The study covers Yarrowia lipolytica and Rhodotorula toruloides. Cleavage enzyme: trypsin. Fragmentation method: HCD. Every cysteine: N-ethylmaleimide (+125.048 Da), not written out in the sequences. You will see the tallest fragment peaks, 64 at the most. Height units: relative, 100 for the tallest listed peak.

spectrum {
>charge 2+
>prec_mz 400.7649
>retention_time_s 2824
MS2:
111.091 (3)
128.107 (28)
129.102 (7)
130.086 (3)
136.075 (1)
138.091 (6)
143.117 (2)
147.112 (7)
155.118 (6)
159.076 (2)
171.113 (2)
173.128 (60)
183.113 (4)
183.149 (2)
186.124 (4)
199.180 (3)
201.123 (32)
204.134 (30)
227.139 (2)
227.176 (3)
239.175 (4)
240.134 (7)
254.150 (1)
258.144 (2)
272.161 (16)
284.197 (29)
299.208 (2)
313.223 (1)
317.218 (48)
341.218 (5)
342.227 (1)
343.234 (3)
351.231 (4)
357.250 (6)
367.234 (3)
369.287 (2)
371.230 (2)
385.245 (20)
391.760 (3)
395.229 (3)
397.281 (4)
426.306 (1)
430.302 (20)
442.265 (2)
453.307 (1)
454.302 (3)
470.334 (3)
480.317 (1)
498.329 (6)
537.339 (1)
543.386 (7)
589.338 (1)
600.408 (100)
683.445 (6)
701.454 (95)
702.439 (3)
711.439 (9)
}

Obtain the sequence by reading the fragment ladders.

In neutral form, the 2+ precursor at m/z 400.7649 has a mass of 799.515 Da.

y series, C-terminal end first, starting from the mass of water plus a proton (19.018):
y1 147.112: +128.094 = K
y2 204.134: +57.022 = G
y3 317.218: +113.084 = L/I
y4 430.302: +113.084 = L/I
y5 543.386: +113.084 = L/I
y6 600.408: +57.022 = G
y7 701.454: +101.046 = T
Going from the last y ion to the whole peptide (MH+): 99.07 = V

Stepping through the b ions from the N-terminus, beginning from a proton (1.007):
b2 201.123: +200.116 = a mass that would fit L/I + S, or T + V
b3 258.144: +57.021 = G
b4 371.230: +113.086 = L/I

The matching sequence is VTGLIIGK, which has a calculated mass of 799.517 Da. Note that the steps do not separate L from I.

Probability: 99%
Annotation:
600.408 → y6
701.454 → y7
173.128 → a2
317.218 → y3
201.123 → b2
204.134 → y2
284.197 → int GLI
430.302 → y4
385.245 → int TGLI
272.161 → int TGL
543.386 → y5
240.134 → b3-18
129.102 → y1-18
147.112 → y1
683.445 → y7-18
186.124 → y2-18
397.281 → int GLII
183.113 → b2-18
351.231 → y7(2+)
199.180 → int LI-28
343.234 → a4
391.760 → prec-18(2+)
227.176 → int LI
130.086 → y1-17
371.230 → b4
143.117 → int GL-28
171.113 → int GL
299.208 → y3-18
159.076 → int TG
258.144 → b3
254.150 → int TGL-18
342.227 → y7-18(2+)